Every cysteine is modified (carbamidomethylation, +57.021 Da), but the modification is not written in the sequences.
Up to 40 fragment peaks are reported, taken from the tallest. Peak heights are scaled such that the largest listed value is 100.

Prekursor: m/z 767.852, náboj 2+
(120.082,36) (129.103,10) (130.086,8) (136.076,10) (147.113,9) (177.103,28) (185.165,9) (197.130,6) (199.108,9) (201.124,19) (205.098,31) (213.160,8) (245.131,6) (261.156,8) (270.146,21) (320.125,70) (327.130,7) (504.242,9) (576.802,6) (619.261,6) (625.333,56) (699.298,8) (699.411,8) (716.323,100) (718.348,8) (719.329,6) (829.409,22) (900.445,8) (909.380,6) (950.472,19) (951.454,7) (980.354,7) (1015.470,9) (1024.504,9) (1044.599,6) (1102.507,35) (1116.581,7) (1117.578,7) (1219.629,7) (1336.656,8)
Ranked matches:
1. GFDLSDALPDNENK 99%
Calculated mass: 1533.6947 Da | Share of listed intensity explained: 63% | Bond coverage: 10 of 13 | Neutral mass: 1533.689 Da | Residues the ladder does not order: G1-F2, P9-D10, N11-E12
Identified fragments: 716.323: y6, 320.125: b3, 120.082: imm(F), 1102.507: y10, 205.098: b2, 177.103: a2, 829.409: y7, 201.124: int LS, 129.103: y1-18, 1015.470: y9, 504.242: y4, 147.113: y1, 900.445: y8, 699.298: y6-17, 130.086: y1-17, 261.156: y2, 327.130: int PDN

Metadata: Source species: Homo sapiens. Conditions of this sample: material: cells; extract: HLA class I bound peptides (immunoprecipitation); fraction: SCX fraction 1. Precursor fragmentation: HCD.